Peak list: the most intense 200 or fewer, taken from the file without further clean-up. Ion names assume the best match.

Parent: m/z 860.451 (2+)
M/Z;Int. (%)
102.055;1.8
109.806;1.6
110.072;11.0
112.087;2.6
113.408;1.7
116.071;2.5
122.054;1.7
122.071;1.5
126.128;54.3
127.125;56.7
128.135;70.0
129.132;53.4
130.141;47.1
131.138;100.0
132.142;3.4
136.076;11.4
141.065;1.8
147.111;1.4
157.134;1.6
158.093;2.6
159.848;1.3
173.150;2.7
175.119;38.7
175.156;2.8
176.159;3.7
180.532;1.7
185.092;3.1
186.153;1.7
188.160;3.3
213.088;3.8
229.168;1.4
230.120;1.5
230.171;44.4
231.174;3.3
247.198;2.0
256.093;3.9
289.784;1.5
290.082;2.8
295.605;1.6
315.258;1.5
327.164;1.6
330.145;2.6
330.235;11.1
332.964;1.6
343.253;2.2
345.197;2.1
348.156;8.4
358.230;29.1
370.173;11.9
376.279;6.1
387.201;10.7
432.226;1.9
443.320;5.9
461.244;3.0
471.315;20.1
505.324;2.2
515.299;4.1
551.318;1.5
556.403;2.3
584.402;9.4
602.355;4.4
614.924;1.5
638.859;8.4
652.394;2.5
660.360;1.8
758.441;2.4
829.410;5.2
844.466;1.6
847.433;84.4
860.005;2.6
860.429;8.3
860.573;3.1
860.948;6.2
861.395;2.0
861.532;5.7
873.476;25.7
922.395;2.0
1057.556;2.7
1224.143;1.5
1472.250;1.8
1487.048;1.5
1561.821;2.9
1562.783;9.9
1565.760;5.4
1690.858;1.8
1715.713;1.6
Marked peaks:
y1 +R	175.119
y3 +PD	387.201
y7	847.433
b1 +[+229.1629]-Q	358.230
b2 +L	471.315
b3 +I	584.402
b4 +C[+71.0371]	758.441
b5 +D	873.476
b7 +PS	1057.556
y1-NH3	158.093
y3-NH3	370.173
a1	330.235
a2	443.320
a3	556.403
int. PS	185.092
int. DP	213.088
int. C[+71.0371]D	290.082
int. PSY-H2O	330.145
int. PSY	348.156
int. PSYI	461.244
imm(R-NH3)	112.087
imm(Y)	136.076
cleaved tag	230.171
reporter ion	126.128
reporter ion	127.125
reporter ion	128.135
reporter ion	129.132
reporter ion	130.141
reporter ion	131.138
reporter ion 13C	132.142
cleaved tag 13C	231.174
Best hit: [+229.1629]-QLIC[+71.0371]DPSYIPDR
Confidence: 0.99
Mods: a TMT 6/10/11-plex tag on the N-terminus and propionamide on C4
Calculated monoisotopic mass: 1718.8864 Da
Intensity explained: 82%
Protein match: Rab GDP dissociation inhibitor alpha (Gdi1, P50396)
Protein's organism: Mus musculus
Observed mass: 1718.887 Da
Stretches of unproven order: P6-S7, Y8-I9, P10-D11

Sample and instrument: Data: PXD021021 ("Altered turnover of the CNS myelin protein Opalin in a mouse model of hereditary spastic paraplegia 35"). The biological source of the sample is Mus musculus. Cleavage enzyme: trypsin. What were the spectra measured on? LTQ Orbitrap Velos. The software merged each recognised isotope cluster into one peak at charge 1.